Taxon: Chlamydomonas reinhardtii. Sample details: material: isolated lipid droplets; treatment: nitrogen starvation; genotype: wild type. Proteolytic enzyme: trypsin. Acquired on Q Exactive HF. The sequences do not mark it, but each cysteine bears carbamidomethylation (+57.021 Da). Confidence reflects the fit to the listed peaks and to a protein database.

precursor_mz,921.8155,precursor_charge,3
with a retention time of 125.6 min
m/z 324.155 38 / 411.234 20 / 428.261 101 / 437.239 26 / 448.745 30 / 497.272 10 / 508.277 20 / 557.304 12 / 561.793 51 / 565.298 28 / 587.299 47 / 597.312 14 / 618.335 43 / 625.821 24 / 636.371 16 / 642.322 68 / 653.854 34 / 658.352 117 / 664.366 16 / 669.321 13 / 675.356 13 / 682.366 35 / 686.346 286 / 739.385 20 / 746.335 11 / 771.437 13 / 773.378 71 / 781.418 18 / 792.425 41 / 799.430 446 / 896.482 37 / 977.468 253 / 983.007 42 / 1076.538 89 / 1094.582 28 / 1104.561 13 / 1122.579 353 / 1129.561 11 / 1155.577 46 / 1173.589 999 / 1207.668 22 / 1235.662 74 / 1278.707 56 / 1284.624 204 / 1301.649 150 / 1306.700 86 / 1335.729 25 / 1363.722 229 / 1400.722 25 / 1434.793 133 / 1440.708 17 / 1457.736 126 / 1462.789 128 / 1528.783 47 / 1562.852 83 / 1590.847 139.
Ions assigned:
ion	m/z
y4	428.261
y5 +E	557.304
y6 +T	658.352
y7 +D	773.378
y9 +GF	977.468
y10 +V	1076.538
y11 +P	1173.589
y11++	587.299
y12 +Q	1301.649
y13 +V	1400.722
y14 +G	1457.736
y15 +A	1528.783
y19++	983.007
b6	686.346
b7 +L	799.430
b8 +P	896.482
b8++	448.745
b9++ +P	497.272
b10 +E	1122.579
b10++	561.793
b11 +L	1235.662
b11++	618.335
b12 +A	1306.700
b12++	653.854
b13 +G	1363.722
b13++	682.366
b14 +V	1462.789
b15 +Q	1590.847
y4-NH3	411.234
y11-H2O	1155.577
y12-NH3	1284.624
y12-H2O++	642.322
y14-NH3	1440.708
b6-NH3	669.321
b7-H2O	781.418
b10-H2O	1104.561
a7	771.437
a10	1094.582
a11	1207.668
a12	1278.707
a13	1335.729
a14	1434.793
a15	1562.852
internal PPE	324.155
internal LPPE	437.239
internal PPELA	508.277
internal PPELAG	565.298
First choice: RTELADLPPELAGVQPVGFDTEPGVR
Probability: 99%
Elemental formula: C122H195N33O40; Error: +0.3 ppm; Explained intensity: 97%; Bonds covered: 16 of 25; Protein's organism: Chlamydomonas reinhardtii; Residues whose order the peaks leave open: R1-D6, G18-F19, P23-R26